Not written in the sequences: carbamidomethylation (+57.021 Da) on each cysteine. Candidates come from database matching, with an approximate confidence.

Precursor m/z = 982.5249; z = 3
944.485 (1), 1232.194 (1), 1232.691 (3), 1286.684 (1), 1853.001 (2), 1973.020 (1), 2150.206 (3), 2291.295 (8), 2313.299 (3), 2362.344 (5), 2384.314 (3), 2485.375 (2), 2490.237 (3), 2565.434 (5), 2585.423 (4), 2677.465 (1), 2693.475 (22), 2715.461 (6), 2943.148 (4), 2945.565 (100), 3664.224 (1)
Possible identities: no peptide assigned
Neutral mass: 2944.553 Da

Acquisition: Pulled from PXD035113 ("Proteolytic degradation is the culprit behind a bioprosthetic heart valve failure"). Sample: Homo sapiens. Protease used: trypsin. Spectra from maXis.